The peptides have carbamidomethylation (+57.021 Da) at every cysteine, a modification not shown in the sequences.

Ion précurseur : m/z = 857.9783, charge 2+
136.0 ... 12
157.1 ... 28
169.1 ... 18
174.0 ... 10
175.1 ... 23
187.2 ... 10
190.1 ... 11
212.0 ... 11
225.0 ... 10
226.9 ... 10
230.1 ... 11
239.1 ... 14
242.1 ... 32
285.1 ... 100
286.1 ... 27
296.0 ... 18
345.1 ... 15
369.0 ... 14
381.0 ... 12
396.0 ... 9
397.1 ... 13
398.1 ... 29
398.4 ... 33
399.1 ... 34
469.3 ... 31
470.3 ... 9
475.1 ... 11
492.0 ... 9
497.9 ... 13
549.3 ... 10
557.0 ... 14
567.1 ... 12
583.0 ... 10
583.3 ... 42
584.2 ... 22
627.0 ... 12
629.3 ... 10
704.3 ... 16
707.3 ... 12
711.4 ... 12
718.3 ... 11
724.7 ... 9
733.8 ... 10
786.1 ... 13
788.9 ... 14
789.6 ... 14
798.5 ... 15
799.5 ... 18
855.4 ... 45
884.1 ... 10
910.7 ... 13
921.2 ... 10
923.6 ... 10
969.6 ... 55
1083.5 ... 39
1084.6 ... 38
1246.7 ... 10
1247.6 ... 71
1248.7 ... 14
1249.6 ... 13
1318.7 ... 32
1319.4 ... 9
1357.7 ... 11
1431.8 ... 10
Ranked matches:
  [Carbamyl]-LQLAYDLGSQPVVLR, 85%
  other, 15%
Modified residues: carbamylation on the N-terminus; Chemical formula: C77H127N21O23; Matched intensity: 32%; Bond coverage: 10 of 14; Stretches of unproven order: D6-L7, P11-L14
Assignments: 285.1 b2, 855.4 y8, 583.3 y5, 1083.5 y10, 398.4 b3, 469.3 b4, 157.1 b1, 175.1 y1, 798.5 y7, 136.0 imm. Y, 711.4 y6, 1246.7 y11, 470.3 b4 13C

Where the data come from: Digestion was done with trypsin. The technique used to fragment the peptides was HCD. The fragment scans are low resolution (about ±0.5 m/z).